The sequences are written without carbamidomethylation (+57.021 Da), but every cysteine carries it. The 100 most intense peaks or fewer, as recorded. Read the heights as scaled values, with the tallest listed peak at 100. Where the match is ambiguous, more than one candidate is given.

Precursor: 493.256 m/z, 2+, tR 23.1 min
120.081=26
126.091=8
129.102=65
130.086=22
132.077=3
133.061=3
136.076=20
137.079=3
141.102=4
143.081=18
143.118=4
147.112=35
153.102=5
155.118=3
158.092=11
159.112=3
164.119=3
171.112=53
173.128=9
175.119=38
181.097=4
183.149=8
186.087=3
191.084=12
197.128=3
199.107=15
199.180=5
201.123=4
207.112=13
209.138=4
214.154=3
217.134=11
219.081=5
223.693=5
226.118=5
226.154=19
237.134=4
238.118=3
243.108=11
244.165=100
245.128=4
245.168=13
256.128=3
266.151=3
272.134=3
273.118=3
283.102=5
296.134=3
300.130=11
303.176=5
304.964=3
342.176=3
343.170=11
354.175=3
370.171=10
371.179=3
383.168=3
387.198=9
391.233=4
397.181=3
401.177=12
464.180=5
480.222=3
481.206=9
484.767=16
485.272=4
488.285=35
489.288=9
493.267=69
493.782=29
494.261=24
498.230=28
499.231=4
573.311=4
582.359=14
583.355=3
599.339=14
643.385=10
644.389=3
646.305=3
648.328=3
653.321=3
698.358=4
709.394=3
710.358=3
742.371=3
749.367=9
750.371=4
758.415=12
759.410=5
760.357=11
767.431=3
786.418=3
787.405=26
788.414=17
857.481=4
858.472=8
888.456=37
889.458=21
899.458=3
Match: PTGNQPFPK
Assignment confidence: 0.99
Runners-up: none in contention
Calculated mass: 984.5029 Da
Fragment ions: 244.17 y2, 129.10 y1-H2O, 171.11 a2, 888.46 y8, 147.11 y1, 488.29 y4, 498.23 b5, 120.08 imm(F), 787.41 y7, 130.09 y1-NH3, 889.46 y8 isotope, 226.15 y2-H2O, 788.41 y7 isotope, 199.11 b2, 245.17 y2 isotope, 401.18 int. TGNQ, 217.13 int. PF-CO, 300.13 int. GNQ, 243.11 int. NQ, 370.17 b4, 481.21 b5-NH3, 489.29 y4 isotope, 226.12 int. QP, 245.13 int. PF, 181.10 b2-H2O, 499.23 b5 isotope, 391.23 y3, 342.18 a4, 273.12 int. TGN, 256.13 b3, 397.18 int. GNQP, 238.12 b3-H2O, 480.22 b5-H2O

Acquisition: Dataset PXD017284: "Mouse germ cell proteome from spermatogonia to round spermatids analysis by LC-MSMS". Source species: Mus musculus. The sample: material: male germ cells; fraction: fraction 3. The proteins were cleaved with trypsin. Instrument: Q Exactive HF (fragmentation by HCD).